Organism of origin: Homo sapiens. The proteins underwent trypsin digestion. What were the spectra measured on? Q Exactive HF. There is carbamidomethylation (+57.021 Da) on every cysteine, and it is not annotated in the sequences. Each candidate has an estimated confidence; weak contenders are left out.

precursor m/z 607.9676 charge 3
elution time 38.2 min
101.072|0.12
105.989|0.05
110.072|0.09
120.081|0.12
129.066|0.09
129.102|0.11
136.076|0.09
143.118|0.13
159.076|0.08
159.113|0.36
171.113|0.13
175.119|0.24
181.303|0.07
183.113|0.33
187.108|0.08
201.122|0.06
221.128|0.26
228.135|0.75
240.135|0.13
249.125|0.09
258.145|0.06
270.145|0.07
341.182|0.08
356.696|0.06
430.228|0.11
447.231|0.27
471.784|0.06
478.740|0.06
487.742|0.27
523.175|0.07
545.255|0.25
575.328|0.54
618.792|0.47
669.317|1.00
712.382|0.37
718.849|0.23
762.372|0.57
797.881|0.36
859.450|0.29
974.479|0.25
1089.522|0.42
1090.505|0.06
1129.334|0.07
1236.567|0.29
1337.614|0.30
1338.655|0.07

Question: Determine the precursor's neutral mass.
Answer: 1820.881 Da, i.e. (m/z − 1.00728) × 3.

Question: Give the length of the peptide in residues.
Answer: The peptide has 17 residues.

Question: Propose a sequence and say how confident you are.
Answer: GAVASVTFDDFHKNSAR
Estimated confidence: secure

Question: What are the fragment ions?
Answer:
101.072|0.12 [a2]
105.989|0.05 [n/a]
110.072|0.09 [imm H]
120.081|0.12 [imm F]
129.066|0.09 [b2]
129.102|0.11 [n/a]
136.076|0.09 [n/a]
143.118|0.13 [int AV-CO]
159.076|0.08 [int AS]
159.113|0.36 [int SV-CO]
171.113|0.13 [int AV]
175.119|0.24 [y1]
181.303|0.07 [n/a]
183.113|0.33 [int VT-H2O]
187.108|0.08 [int SV]
201.122|0.06 [int VT]
221.128|0.26 [int TF-CO]
228.135|0.75 [b3]
240.135|0.13 [int VAS-H2O]
249.125|0.09 [int TF]
258.145|0.06 [int VAS]
270.145|0.07 [n/a]
341.182|0.08 [n/a]
356.696|0.06 [y6^2]
430.228|0.11 [y7^2]
447.231|0.27 [y4]
471.784|0.06 [n/a]
478.740|0.06 [y8-H2O^2]
487.742|0.27 [y8^2]
523.175|0.07 [n/a]
545.255|0.25 [y9^2]
575.328|0.54 [y5]
618.792|0.47 [y10^2]
669.317|1.00 [y11^2]
712.382|0.37 [y6]
718.849|0.23 [y12^2]
762.372|0.57 [y13^2]
797.881|0.36 [y14^2]
859.450|0.29 [y7]
974.479|0.25 [y8]
1089.522|0.42 [y9]
1090.505|0.06 [n/a]
1129.334|0.07 [n/a]
1236.567|0.29 [y10]
1337.614|0.30 [y11]
1338.655|0.07 [n/a]

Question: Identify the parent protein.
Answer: Major vault protein (MVP, Q14764), residues 581 to 597.

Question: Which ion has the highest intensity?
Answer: m/z 669.317 is identified as y11^2, representing the last 11 residues (TFDDFHKNSAR), charge 2+.

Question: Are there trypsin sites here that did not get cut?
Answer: 1 altogether: after K13.